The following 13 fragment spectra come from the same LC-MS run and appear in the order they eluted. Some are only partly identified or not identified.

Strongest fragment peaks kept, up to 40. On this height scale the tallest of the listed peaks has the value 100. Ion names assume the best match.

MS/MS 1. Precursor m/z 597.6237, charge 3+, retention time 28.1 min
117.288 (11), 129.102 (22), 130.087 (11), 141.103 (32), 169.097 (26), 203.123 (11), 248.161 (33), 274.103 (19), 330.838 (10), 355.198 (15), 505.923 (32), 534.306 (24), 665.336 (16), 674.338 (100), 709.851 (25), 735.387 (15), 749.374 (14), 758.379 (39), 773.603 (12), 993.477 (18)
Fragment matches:
m/z 129.102: y1-H2O
m/z 130.087: y1-NH3
m/z 141.103: internal PA-CO
m/z 169.097: internal PA
m/z 248.161: y2
m/z 274.103: b3
m/z 355.198: internal PEK
m/z 505.923: y13^3
m/z 665.336: y11-H2O^2
m/z 674.338: y11^2
m/z 709.851: y12^2
m/z 735.387: y6
m/z 749.374: y13-H2O^2
m/z 758.379: y13^2
m/z 993.477: y8
Leading candidate: GDTPAPEKEETKEETK at M+2
Confidence: 90%
Chemical formula: C74H121N19O32 | Theoretical neutral mass: 1787.8425 Da | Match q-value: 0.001 | Neutral mass: 1789.849 Da (M+2 peak)

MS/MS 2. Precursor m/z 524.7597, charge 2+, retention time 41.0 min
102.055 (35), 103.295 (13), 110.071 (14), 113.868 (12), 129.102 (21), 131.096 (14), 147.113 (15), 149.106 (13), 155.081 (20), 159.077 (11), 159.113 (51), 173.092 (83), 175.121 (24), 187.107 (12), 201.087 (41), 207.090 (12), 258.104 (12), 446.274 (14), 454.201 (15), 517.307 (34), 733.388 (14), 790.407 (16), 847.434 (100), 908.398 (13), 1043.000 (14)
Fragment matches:
m/z 102.055: immonium E
m/z 159.077: internal AS
m/z 173.092: a2
m/z 175.121: y1
m/z 201.087: b2
m/z 258.104: b3
m/z 446.274: y4
m/z 517.307: y5
m/z 733.388: y7
m/z 790.407: y8
m/z 847.434: y9
Leading candidate: AEGGSEAASLR at M+1
Confidence: 99%
Chemical formula: C41H70N14O18 | Theoretical neutral mass: 1046.4993 Da | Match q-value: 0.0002 | Protein match: Band 7 domain-containing protein (LOC112291801, A0A2K1JGH9) | Residues: 316-326 | Protein's organism: Physcomitrium patens | Neutral mass: 1047.505 Da (M+1 peak)

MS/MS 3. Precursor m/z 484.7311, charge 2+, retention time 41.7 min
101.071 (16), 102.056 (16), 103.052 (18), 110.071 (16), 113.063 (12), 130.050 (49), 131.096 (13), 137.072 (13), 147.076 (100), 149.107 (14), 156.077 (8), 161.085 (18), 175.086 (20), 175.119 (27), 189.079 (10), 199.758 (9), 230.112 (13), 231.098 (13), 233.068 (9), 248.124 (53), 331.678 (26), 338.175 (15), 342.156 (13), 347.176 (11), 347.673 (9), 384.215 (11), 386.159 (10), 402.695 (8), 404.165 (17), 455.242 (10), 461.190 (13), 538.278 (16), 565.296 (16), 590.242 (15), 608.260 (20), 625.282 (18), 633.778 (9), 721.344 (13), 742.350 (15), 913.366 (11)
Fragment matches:
m/z 101.071: immonium Q
m/z 102.056: a1
m/z 110.071: immonium H
m/z 130.050: y1-NH3
m/z 147.076: y1
m/z 230.112: y2-H2O
m/z 231.098: b4^2
m/z 248.124: y2
m/z 342.156: internal HGF
m/z 386.159: b3-H2O
m/z 402.695: b7-H2O^2
m/z 404.165: b3
m/z 455.242: internal HGFI
m/z 461.190: b4
m/z 565.296: y5
m/z 590.242: b5-H2O
m/z 608.260: b5
m/z 721.344: b6
Leading candidate: EHHGFITQ
Confidence: 95%
Chemical formula: C43H61N13O13 | Theoretical neutral mass: 967.4512 Da | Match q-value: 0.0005 | Protein match: 4-alpha-glucanotransferase (LOC112273235, A0A2K1IVN2) | Residues: 292-299 | Protein's organism: Physcomitrium patens | Neutral mass: 967.448 Da

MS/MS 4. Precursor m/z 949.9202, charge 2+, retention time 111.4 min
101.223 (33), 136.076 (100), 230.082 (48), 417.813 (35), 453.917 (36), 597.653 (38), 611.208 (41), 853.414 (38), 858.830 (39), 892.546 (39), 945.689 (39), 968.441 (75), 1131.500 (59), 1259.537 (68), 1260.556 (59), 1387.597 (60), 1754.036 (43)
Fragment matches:
m/z 136.076: immonium Y
m/z 853.414: y7
m/z 968.441: y8
m/z 1131.500: y9
m/z 1259.537: y11
m/z 1387.597: y12
Leading candidate: VTYM(ox)QGAYDTDEGYIR at M+1
Confidence: 90%
Chemical formula: C82H120N20O30S | Theoretical neutral mass: 1896.8200 Da | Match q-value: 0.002 | Protein match: Glucose-6-phosphate 1-dehydrogenase (LOC112276726, A0A2K1IG21) | Residues: 110-125 | Protein's organism: Physcomitrium patens | Neutral mass: 1897.826 Da (M+1 peak)

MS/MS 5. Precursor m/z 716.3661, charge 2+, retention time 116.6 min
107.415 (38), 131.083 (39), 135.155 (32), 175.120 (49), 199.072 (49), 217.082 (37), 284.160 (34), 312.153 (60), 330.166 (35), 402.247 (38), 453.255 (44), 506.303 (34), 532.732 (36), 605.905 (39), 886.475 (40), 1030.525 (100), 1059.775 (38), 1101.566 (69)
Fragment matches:
m/z 175.120: y1
m/z 199.072: b2-H2O
m/z 217.082: b2
m/z 312.153: b3-H2O
m/z 330.166: b3
m/z 402.247: y4
m/z 886.475: y9
m/z 1030.525: y11
m/z 1101.566: y12
Leading candidate: DTIAGSANDAIGAVR at M+1
Confidence: 90%
Chemical formula: C58H99N19O23 | Theoretical neutral mass: 1429.7161 Da | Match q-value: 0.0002 | Protein match: Uncharacterized protein (LOC112273946, A0A2K1ISU4) | Residues: 187-201 | Protein's organism: Physcomitrium patens | Neutral mass: 1430.718 Da (M+1 peak)

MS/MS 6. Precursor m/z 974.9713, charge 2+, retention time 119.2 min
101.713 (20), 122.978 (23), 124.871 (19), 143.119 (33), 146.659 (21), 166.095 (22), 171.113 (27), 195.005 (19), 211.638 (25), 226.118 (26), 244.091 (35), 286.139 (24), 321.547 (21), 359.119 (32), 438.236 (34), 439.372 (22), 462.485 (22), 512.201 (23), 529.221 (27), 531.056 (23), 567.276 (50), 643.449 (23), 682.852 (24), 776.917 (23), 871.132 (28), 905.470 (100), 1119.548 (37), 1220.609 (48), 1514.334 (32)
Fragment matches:
m/z 143.119: a2
m/z 171.113: b2
m/z 226.118: internal PQ
m/z 244.091: internal DQ
m/z 286.139: b3
m/z 359.119: internal DQD
m/z 438.236: y3
m/z 512.201: b5-NH3
m/z 529.221: b5
m/z 567.276: y4
m/z 905.470: y7
m/z 1119.548: y9
m/z 1220.609: y10
Leading candidate: GLDQDAQTVDPQIEYQK at M+1
Confidence: 99%
Chemical formula: C83H130N22O32 | Theoretical neutral mass: 1946.9222 Da | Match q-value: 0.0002 | Protein match: Dipeptidylpeptidase IV N-terminal domain-containing protein (LOC112286315, A0A2K1L6G0) | Residues: 408-424 | Protein's organism: Physcomitrium patens | Neutral mass: 1947.928 Da (M+1 peak)

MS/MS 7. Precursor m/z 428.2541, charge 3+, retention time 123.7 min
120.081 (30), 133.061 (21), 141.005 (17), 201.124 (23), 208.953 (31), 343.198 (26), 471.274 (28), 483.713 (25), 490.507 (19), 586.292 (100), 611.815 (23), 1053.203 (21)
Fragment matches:
m/z 133.061: y1
m/z 343.198: y3
m/z 471.274: b5
m/z 586.292: b6
Leading candidate: RSGLGDILKPLN
Confidence: 85%
Chemical formula: C56H99N17O17 | Theoretical neutral mass: 1281.7405 Da | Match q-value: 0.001 | Protein match: Photosystem II reaction center protein H (psbH, Q6YXN1) | Residues: 16-27 | Protein's organism: Physcomitrium patens | Neutral mass: 1281.740 Da

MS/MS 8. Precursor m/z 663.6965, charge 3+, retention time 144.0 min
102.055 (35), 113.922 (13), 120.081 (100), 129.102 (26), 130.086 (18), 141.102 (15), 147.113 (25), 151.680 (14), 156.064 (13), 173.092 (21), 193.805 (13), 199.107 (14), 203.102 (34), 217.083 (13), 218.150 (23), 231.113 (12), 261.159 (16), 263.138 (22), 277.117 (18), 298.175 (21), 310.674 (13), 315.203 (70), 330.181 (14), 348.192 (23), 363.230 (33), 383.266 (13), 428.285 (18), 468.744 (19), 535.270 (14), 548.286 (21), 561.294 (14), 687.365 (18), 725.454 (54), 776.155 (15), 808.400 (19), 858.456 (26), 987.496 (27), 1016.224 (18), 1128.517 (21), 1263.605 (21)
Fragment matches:
m/z 102.055: immonium E
m/z 120.081: immonium F
m/z 129.102: y1-H2O
m/z 130.086: y1-NH3
m/z 147.113: y1
m/z 173.092: internal TA
m/z 199.107: internal PT
m/z 217.083: internal SE
m/z 218.150: y2
m/z 277.117: internal EF
m/z 298.175: y3-NH3
m/z 315.203: y3
m/z 363.230: y7^2
m/z 428.285: y4
m/z 725.454: y7
m/z 858.456: b8
m/z 987.496: b9
m/z 1263.605: b11
Leading candidate: KTADLLSEEFEPTVIPAK at M+1
Confidence: 90%
Chemical formula: C90H146N20O30 | Theoretical neutral mass: 1987.0514 Da | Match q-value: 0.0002 | Protein match: Calnexin (LOC112290630, A0A2K1JLV1) | Residues: 204-221 | Protein's organism: Physcomitrium patens | Neutral mass: 1988.068 Da (M+1 peak)

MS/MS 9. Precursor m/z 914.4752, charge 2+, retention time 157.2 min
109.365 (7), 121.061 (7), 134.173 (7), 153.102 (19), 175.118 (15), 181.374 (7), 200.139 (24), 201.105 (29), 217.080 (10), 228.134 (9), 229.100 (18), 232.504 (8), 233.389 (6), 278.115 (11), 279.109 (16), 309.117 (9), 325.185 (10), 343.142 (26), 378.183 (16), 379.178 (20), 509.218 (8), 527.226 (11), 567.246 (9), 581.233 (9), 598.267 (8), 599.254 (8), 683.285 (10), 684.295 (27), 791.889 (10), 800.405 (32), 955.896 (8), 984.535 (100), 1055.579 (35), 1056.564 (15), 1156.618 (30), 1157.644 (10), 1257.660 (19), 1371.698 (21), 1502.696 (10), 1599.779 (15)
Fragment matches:
m/z 175.118: y1
m/z 200.139: a2
m/z 201.105: internal PM-CO
m/z 228.134: b2
m/z 229.100: internal PM
m/z 325.185: b3
m/z 343.142: internal PMN
m/z 598.267: internal PELEE
m/z 791.889: y14-NH3^2
m/z 800.405: y14^2
m/z 984.535: y8
m/z 1055.579: y9
m/z 1156.618: y10
m/z 1257.660: y11
m/z 1371.698: y12
m/z 1599.779: y14
Leading candidate: NLPMNTTAPELEEVLR at M+1
Confidence: 99%
Chemical formula: C78H131N21O27S | Theoretical neutral mass: 1825.9244 Da | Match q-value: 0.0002 | Neutral mass: 1826.936 Da (M+1 peak)

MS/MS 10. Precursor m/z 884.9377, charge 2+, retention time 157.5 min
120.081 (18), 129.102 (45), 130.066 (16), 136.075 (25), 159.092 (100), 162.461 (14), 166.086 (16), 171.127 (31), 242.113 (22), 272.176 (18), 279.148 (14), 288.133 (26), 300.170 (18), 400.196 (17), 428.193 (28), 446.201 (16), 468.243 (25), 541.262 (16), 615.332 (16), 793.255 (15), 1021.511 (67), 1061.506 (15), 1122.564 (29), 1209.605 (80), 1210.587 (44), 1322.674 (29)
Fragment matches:
m/z 120.081: immonium F
m/z 129.102: y1-H2O
m/z 159.092: immonium W
m/z 242.113: b3-H2O
m/z 272.176: internal WI-CO
m/z 288.133: internal TW
m/z 300.170: internal WI
m/z 428.193: b4-H2O
m/z 446.201: b4
m/z 468.243: y4
m/z 1021.511: y9
m/z 1122.564: y10
m/z 1209.605: y11
m/z 1322.674: y12
Leading candidate: ASTWISTPVEDISFSK at M+1
Confidence: 90%
Chemical formula: C80H122N18O27 | Theoretical neutral mass: 1766.8727 Da | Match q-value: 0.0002 | Protein match: SOUL heme-binding protein (LOC112278057, A0A2K1IBU4) | Residues: 47-62 | Protein's organism: Physcomitrium patens | Neutral mass: 1767.861 Da (M+1 peak)

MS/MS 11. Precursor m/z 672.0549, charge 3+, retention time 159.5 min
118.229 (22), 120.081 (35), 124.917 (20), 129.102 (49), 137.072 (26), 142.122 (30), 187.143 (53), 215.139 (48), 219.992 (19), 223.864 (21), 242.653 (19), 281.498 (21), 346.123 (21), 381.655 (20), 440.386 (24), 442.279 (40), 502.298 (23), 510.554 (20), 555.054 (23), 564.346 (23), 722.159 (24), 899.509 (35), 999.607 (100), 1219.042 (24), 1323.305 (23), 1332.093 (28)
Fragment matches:
m/z 120.081: immonium F
m/z 187.143: a2
m/z 215.139: b2
m/z 346.123: internal TED
m/z 442.279: y4
m/z 564.346: y10^2
m/z 899.509: y16^2
m/z 999.607: y9
Leading candidate: ITEDLAELKPTIFVAVPR at M+2
Confidence: 60%
Neutral mass: 2013.143 Da (M+2 peak)

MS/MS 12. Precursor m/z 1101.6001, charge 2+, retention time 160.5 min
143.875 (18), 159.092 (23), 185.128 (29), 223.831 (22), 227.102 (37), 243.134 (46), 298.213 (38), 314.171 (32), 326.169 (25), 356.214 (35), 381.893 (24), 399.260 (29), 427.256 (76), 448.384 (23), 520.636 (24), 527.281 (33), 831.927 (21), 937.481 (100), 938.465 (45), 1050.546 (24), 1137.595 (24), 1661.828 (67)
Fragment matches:
m/z 185.128: b2
m/z 227.102: internal PE
m/z 243.134: internal LE
m/z 298.213: b3
m/z 326.169: internal PEV
m/z 399.260: a4
m/z 427.256: b4
m/z 527.281: y5
m/z 937.481: y9
m/z 1050.546: y10
m/z 1137.595: y11
m/z 1661.828: y16
Leading candidate: ALLELPEVQASLPANQPDAPK at M+1
Confidence: 90%
Chemical formula: C98H161N25O32 | Theoretical neutral mass: 2200.1739 Da | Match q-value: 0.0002 | Protein match: Glutathione S-transferase zeta 1 (GSTZ1, A9TX47) | Residues: 205-225 | Protein's organism: Physcomitrium patens | Neutral mass: 2201.186 Da (M+1 peak)

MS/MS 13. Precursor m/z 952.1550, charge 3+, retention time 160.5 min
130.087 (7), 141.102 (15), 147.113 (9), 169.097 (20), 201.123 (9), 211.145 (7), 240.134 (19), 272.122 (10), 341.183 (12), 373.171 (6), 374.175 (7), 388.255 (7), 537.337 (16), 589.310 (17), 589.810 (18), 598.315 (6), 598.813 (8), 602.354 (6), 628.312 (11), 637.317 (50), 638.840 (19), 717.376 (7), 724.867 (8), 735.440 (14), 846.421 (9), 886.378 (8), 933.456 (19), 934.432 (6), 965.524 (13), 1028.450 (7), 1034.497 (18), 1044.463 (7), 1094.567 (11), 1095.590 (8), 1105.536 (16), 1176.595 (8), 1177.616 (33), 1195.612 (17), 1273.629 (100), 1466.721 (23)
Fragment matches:
m/z 130.087: y1-NH3
m/z 141.102: internal PA-CO
m/z 147.113: y1
m/z 169.097: internal PA
m/z 201.123: internal TV
m/z 211.145: b2
m/z 240.134: internal PAA
m/z 272.122: internal VGD
m/z 341.183: internal PAAT
m/z 373.171: internal TVGD
m/z 388.255: y4
m/z 537.337: b5
m/z 602.354: y6
m/z 628.312: y13-H2O^2
m/z 637.317: y13^2
m/z 717.376: y7
m/z 735.440: b7
m/z 846.421: y8
m/z 933.456: y9
m/z 965.524: b9
m/z 1034.497: y10
m/z 1094.567: b10
m/z 1105.536: y11
m/z 1176.595: y12
m/z 1177.616: b11-H2O
m/z 1195.612: b11
m/z 1273.629: y13
m/z 1466.721: b14
Leading candidate: IPIVNPTTEETVGDIPAATSEDVDAAVK at M+2
Confidence: 98%
Chemical formula: C123H202N30O47 | Theoretical neutral mass: 2851.4339 Da | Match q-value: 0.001 | Protein match: Aldehyde dehydrogenase domain-containing protein (LOC112282775, A0A2K1KKP5) | Residues: 81-108 | Protein's organism: Physcomitrium patens | Neutral mass: 2853.443 Da (M+2 peak)

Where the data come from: The sample under study is from Physcomitrium patens. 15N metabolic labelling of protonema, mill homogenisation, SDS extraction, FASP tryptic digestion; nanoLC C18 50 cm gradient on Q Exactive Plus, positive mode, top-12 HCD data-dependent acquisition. Sample details: material: protonema; treatment: high light; time: 1 h; mixed genotypes: wild type background (plastid roGFP2 sensor line) and gr1 knockout. Enzyme used for proteolysis: trypsin. Spectra were acquired by HCD fragmentation.